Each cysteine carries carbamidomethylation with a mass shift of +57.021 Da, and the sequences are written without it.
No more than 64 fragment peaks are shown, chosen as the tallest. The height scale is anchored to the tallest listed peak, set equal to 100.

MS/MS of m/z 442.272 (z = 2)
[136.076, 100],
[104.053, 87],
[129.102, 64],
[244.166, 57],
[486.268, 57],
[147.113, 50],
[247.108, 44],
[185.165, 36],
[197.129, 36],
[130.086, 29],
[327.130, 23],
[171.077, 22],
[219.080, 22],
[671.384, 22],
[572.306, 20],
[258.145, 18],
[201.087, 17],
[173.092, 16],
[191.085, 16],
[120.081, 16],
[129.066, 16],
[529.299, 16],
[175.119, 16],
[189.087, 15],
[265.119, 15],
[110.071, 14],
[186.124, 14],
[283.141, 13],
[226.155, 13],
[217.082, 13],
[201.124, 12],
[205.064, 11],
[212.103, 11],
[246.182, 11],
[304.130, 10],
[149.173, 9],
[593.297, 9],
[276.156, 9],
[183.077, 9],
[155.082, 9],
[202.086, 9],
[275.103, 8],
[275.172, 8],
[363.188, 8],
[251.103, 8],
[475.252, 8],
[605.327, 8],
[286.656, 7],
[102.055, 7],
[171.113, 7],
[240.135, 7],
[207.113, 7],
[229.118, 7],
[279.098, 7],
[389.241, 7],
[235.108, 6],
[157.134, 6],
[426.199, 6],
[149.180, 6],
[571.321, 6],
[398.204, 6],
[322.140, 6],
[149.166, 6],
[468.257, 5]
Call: VIGKPNAGK - very high, 98%
Mods: none
Molecular formula: C39H70N12O11
Cleavages seen: 4 of 8
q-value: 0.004
Source protein: GTPase Der (der, Q8RGV7)
Neutral mass: 882.529 Da
Specificity: one end was not made by the enzyme
Annotated peaks:
y1 +K	147.113
y3 +AG	275.172
y5 +PN	486.268
y7 +GK	671.384
y1-H2O	129.102
y1-NH3	130.086
y2-H2O	186.124
y3-NH3	258.145
a2	185.165

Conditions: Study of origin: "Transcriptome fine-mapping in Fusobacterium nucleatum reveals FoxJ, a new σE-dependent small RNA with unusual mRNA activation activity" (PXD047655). Sample: Fusobacterium nucleatum subsp. nucleatum ATCC 23726. The sample: strain: ATCC 23726; material: cells; genome: NZ_CP028109.1. The digest was prepared with trypsin. Instrument: Orbitrap Fusion (fragmentation by HCD).